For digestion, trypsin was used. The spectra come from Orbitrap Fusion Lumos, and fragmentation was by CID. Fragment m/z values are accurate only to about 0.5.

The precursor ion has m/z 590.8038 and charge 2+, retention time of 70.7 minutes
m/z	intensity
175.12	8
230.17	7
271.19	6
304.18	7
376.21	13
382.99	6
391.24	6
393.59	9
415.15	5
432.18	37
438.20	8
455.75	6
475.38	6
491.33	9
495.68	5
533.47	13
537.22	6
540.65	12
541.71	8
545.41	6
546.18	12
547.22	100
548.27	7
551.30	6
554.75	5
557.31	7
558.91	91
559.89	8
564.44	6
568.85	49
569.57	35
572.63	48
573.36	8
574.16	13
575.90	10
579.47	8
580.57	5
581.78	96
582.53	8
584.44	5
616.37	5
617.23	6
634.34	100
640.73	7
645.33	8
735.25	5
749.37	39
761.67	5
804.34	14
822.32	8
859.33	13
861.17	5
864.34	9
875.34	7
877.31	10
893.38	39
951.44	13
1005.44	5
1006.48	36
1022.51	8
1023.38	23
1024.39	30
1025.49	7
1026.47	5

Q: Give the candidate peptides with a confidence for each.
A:
- (tmt)-SDDTSSALR	99%

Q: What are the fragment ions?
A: y1 (175.12); y2-NH3 (271.19); b2 (432.18); y5 (533.47); b3 (547.22); b3 iso1 (548.27); precursor-H2O 2+ (581.78); y6-H2O (616.37); y6-NH3 (617.23); y6 (634.34); b5 (735.25); y7 (749.37); b6-H2O (804.34); b6 (822.32); y8 (864.34); b7-H2O (875.34); b7 (893.38); b8 (1006.48)

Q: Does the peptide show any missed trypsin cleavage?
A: The peptide contains none.

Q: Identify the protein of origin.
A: FAS-associated death domain protein (Fadd, Q8R2E7), residues 190 to 198.

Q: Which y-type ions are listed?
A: y1, y5, y6, y7 and y8.